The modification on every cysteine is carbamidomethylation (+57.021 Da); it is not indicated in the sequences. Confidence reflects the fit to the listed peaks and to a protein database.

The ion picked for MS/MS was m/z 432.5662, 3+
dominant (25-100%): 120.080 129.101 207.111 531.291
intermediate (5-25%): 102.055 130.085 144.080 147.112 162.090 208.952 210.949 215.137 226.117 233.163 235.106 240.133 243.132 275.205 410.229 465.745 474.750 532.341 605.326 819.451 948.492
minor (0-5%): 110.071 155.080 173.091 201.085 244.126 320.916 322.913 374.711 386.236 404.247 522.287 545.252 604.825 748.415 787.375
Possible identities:
  SFLEATDKEKK [99%]
Formula: C57H94N14O20 | Error: -0.1 ppm | Explained intensity: 86% | Bond coverage: 9 of 10 | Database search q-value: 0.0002 | Protein: BMA-IFB-1, isoform b (bma-ifb-1, A0A0J9XVJ6) | Residues: 75-85 | Organism: Brugia malayi | Measured neutral mass: 1294.677 Da | Residues whose order the peaks leave open: T6-D7
Peak labels: 147.112 = y1, 275.205 = y2, 404.247 = y3, 532.341 = y4, 748.415 = y6, 374.711 = y6^2, 819.451 = y7, 410.229 = y7^2, 948.492 = y8, 474.750 = y8^2, 531.291 = y9^2, 604.825 = y10^2, 235.106 = b2, 129.101 = y1-H2O, 130.085 = y1-NH3, 386.236 = y3-H2O, 465.745 = y8-H2O^2, 522.287 = y9-H2O^2, 207.111 = a2, 155.080 = int. AT-H2O, 173.091 = int. AT, 201.085 = int. EA, 215.137 = int. LE-CO, 243.132 = int. LE, 244.126 = int. DK, 102.055 = immonium E, 120.080 = immonium F, 605.326 = y10^2 isotope

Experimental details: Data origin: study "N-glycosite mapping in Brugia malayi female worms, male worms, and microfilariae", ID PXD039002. Organism of origin: Brugia malayi. Worm lysis in SDS/DTT, FASP trypsin digestion, optional Fbs1-GYR N-glycopeptide enrichment, PNGase F deglycosylation in 18O water; nanoLC C18 (Aurora 25 cm) 180 min gradient, Q Exactive, top-10 stepped-energy HCD, technical triplicates. Experimental condition: material: whole worms; time: adult male; treatment: PNGase F deglycosylation in 18O water; extract: total tryptic peptides (no enrichment). The digesting enzyme was trypsin. The spectra were recorded on Q Exactive.